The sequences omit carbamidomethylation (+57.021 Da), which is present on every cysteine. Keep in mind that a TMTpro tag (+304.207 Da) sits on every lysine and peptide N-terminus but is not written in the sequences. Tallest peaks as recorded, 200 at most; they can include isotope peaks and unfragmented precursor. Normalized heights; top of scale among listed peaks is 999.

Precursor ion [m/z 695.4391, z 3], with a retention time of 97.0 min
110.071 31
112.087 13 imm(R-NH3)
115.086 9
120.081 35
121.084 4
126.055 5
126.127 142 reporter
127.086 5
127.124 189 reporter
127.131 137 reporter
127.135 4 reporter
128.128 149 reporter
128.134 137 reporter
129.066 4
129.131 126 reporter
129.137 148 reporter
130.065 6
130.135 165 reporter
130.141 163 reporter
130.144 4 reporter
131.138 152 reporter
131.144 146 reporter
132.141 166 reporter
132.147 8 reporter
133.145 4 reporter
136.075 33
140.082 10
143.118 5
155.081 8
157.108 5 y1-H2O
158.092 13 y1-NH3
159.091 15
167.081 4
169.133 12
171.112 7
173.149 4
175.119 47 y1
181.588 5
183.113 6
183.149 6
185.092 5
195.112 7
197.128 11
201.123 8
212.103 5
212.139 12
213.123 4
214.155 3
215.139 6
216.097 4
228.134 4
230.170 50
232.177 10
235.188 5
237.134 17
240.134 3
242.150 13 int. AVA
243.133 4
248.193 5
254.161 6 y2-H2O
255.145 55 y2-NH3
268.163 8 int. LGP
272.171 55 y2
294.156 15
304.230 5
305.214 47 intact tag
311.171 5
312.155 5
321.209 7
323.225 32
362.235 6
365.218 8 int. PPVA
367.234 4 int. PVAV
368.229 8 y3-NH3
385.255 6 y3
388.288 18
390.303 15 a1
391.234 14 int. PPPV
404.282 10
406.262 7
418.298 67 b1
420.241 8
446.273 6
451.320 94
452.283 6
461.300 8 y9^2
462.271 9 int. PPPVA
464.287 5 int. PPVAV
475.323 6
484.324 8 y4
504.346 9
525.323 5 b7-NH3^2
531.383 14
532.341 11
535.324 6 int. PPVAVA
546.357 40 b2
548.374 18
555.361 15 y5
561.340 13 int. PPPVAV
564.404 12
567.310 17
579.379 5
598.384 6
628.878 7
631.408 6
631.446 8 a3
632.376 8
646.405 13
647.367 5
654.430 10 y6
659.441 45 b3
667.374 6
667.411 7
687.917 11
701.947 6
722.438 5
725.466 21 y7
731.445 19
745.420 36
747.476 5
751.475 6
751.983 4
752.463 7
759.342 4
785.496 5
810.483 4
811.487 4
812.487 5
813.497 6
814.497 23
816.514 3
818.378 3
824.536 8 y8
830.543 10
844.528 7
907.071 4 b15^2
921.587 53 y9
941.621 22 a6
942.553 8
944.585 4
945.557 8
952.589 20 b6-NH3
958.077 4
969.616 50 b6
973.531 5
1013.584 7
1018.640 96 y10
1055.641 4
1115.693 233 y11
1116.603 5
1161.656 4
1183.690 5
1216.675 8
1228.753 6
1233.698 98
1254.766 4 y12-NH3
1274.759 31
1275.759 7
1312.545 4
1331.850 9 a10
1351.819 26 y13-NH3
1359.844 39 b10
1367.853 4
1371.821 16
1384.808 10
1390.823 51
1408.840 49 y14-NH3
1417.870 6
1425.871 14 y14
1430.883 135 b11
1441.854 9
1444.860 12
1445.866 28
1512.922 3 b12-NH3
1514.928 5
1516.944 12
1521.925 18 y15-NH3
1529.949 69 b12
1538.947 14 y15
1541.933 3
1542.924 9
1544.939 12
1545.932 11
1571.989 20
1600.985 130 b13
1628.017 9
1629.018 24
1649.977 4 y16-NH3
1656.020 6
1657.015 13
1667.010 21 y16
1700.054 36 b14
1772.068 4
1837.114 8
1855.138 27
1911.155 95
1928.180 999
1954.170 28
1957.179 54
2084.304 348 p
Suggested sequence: LQLGPRPPPVAVAVIPR - 99%
PTMs: only the fixed ones
Formula: C91[13C]7H167N25[15N]2O22
Theoretical neutral mass: 2083.2955 Da
Precursor error: +0.0 ppm
Matched intensity: 59%
Cleavages seen: 14 of 16
Species: Mus musculus
Precursor neutral mass: 2083.295 Da
Stretches of unproven order: G4-R6

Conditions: Sample source (organism): Mus musculus. The study asks whether the phosphatases Phlpp1 and Phlpp2 regulate endochondral ossification and how their loss changes chondrocyte signaling. Chondrocytes from wild type, Phlpp1-/-, Phlpp2-/- and Phlpp1/2 double knockout mice were profiled by TMTpro-multiplexed total and phospho-proteomics, alongside transcriptomics. Experimental condition: material: chondrocytes; extract: total protein (unenriched); fraction: 06. Enzymatic digestion was performed using trypsin. Which instrument? Orbitrap Fusion Lumos.